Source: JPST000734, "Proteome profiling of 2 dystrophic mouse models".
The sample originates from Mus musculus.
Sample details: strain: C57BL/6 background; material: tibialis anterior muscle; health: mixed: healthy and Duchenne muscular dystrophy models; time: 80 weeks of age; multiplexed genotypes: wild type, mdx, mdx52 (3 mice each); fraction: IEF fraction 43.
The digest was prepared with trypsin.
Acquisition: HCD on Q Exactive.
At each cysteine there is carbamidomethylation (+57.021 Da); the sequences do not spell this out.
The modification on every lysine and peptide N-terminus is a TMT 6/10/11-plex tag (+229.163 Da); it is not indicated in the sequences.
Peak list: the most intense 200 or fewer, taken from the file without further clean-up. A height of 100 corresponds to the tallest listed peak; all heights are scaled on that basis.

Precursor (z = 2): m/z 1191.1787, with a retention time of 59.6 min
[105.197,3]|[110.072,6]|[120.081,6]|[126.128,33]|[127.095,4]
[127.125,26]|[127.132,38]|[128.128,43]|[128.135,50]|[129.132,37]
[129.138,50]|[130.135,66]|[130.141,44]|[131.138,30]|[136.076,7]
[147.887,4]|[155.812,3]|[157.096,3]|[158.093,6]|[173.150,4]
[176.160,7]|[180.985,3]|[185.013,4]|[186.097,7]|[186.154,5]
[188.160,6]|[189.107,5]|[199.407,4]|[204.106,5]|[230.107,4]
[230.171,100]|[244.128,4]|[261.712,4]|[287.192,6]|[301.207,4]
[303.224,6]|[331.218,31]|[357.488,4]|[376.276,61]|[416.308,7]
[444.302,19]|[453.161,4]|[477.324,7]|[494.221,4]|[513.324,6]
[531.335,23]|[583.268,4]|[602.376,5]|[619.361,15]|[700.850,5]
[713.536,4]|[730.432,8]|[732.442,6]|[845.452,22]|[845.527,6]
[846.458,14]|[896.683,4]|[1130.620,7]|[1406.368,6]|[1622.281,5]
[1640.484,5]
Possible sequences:
1. TISAQDTLAYATALLNEK (99%)
Molecular formula: C100[13C]8H179N23[15N]2O34
Calculated mass: 2380.3255 Da
Explained intensity: 83%
Organism: Mus musculus
Precursor neutral mass: 2380.343 Da
Annotated peaks: tag ion = 230.17, reporter ion = 130.14, y1 = 376.28, reporter ion = 129.14, reporter ion = 128.14, reporter ion = 130.14, reporter ion = 128.13, reporter ion = 127.13, reporter ion = 129.13, reporter ion = 126.13, b1 = 331.22, reporter ion = 131.14, reporter ion = 127.13, b3 = 531.34, b6 = 845.45, b2 = 444.30, y3 = 619.36, b6 M+1 = 846.46, b5 = 730.43, b9 = 1130.62, a2 = 416.31, imm(Y) = 136.08, y4 = 732.44, b3-18 = 513.32, a1 = 303.22, y5 = 845.53, b4 = 602.38, ATA internal = 244.13